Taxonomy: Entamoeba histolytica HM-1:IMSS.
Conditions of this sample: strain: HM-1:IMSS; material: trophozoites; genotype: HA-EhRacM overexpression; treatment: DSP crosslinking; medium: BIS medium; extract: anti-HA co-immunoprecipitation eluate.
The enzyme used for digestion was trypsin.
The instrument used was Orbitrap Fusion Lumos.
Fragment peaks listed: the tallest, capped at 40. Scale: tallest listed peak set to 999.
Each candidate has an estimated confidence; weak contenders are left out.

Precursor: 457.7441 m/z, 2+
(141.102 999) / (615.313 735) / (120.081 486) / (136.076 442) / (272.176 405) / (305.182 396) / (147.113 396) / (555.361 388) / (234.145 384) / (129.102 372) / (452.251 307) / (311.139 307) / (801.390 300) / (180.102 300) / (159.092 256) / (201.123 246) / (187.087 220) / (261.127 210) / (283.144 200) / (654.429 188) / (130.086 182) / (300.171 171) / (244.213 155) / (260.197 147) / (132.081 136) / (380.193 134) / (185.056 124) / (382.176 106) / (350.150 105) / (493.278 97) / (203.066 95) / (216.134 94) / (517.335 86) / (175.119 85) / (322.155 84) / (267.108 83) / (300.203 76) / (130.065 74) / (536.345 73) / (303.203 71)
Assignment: LWYFASK
Confidence: 99%
Elemental formula: C47H63N9O10; Calculated monoisotopic mass: 913.4698 Da; Mass error: +4.2 ppm; Bonds covered: 6 of 6; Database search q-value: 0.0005; Precursor neutral mass: 913.474 Da; Order not fixed by the main ion series: none
What each peak is:
(141.102 999) none / (615.313 735) y5 / (120.081 486) immonium F / (136.076 442) immonium Y / (272.176 405) a2 / (305.182 396) y3 / (147.113 396) y1 / (555.361 388) none / (234.145 384) y2 / (129.102 372) y1-H2O / (452.251 307) y4 / (311.139 307) internal YF / (801.390 300) y6 / (180.102 300) none / (159.092 256) immonium W / (201.123 246) none / (187.087 220) none / (261.127 210) none / (283.144 200) internal YF-CO / (654.429 188) none / (130.086 182) y1-NH3 / (300.171 171) b2 / (244.213 155) none / (260.197 147) none / (132.081 136) none / (380.193 134) none / (185.056 124) none / (382.176 106) internal YFA / (350.150 105) internal WY / (493.278 97) none / (203.066 95) none / (216.134 94) y2-H2O / (517.335 86) none / (175.119 85) none / (322.155 84) internal WY-CO / (267.108 83) none / (300.203 76) none / (130.065 74) none / (536.345 73) none / (303.203 71) none
Another precursor seems to contribute: EHILLSYTLGVK, charge 3, m/z 458.27; its peaks: 267.11 -> b2, 303.20 -> y3, 380.19 -> b3, 493.28 -> b4, 517.34 -> y5